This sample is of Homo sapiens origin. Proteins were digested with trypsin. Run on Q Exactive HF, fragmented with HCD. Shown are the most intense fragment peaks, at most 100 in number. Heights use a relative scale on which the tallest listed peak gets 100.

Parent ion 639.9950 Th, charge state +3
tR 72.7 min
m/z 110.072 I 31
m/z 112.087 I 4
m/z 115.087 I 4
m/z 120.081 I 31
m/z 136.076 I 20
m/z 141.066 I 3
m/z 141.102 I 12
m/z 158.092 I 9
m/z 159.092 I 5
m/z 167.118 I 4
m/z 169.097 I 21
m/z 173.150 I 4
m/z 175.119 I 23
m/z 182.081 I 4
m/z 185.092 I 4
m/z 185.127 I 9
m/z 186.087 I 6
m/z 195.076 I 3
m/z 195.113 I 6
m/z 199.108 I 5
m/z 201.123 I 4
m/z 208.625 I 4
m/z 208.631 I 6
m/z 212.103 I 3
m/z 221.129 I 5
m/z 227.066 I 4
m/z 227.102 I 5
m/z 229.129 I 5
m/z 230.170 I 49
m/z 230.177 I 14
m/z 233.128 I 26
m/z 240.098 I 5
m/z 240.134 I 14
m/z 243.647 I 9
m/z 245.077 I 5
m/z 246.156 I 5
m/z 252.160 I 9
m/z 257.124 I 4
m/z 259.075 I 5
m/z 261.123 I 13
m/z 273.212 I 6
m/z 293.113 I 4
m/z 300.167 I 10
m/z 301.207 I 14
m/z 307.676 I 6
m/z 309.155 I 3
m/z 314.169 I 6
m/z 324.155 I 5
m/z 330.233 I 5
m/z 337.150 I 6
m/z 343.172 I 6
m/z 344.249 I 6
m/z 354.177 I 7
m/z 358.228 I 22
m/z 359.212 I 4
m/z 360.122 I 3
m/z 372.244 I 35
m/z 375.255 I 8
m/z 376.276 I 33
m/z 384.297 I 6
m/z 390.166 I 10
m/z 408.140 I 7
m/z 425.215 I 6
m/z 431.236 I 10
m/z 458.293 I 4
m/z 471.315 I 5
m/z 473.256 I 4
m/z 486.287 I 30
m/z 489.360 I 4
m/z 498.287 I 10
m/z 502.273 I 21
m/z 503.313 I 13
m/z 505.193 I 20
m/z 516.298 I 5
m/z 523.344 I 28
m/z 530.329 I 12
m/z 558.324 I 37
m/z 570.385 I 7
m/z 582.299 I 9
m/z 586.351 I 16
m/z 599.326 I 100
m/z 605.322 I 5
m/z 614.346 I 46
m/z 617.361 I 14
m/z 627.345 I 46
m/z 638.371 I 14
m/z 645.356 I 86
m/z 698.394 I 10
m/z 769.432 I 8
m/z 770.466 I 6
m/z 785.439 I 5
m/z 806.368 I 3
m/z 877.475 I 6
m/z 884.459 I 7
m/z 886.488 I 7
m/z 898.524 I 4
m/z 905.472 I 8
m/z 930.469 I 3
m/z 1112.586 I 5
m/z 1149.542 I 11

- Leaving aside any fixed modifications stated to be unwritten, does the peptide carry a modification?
  Yes. Present: a TMT 6/10/11-plex tag on the N-terminus.

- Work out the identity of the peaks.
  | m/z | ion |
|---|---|
| 175.119 | y1 +R |
| 246.156 | y2 +A |
| 431.236 | y4 +AN |
| 502.273 | y5 +A |
| 599.326 | y6 +P |
| 300.167 | y6^2+ |
| 698.394 | y7 +V |
| 769.432 | y8 +A |
| 884.459 | y9 +D |
| 301.207 | b1 +[TMT6plex]-A |
| 372.244 | b2 +A |
| 558.324 | b3 +W |
| 645.356 | b4 +S |
| 905.472 | b6 +PY |
| 1149.542 | b8 +ED |
| 158.092 | y1-NH3 |
| 229.129 | y2-NH3 |
| 343.172 | y3-NH3 |
| 582.299 | y6-NH3 |
| 627.345 | b4-H2O |
| 273.212 | a1 |
| 344.249 | a2 |
| 530.329 | a3 |
| 617.361 | a4 |
| 877.475 | a6 |
| 141.102 | internal-PA-CO |
| 169.097 | internal-PA |
| 185.092 | internal-SP |
| 186.087 | internal-AN |
| 227.066 | internal-ED-H2O |
| 233.128 | internal-PY-CO |
| 240.134 | internal-PAA |
| 245.077 | internal-ED |
| 257.124 | internal-AAN |
| 261.123 | internal-PY |
| 293.113 | internal-YE |
| 354.177 | internal-PAAN |
| 390.166 | internal-PYE |
| 408.140 | internal-YED |
| 425.215 | internal-PAANA |
| 505.193 | internal-PYED |
| 112.087 | imm(R-NH3) |
| 136.076 | imm(Y) |
| 159.092 | imm(W) |
| 230.170 | tag ion |

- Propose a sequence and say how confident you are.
  1) [TMT6plex]-AAWSPYEDAVPAANAR (very high, 99%)

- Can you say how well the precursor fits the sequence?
  We calculate m/z 639.9934, so the error is +2.5 ppm.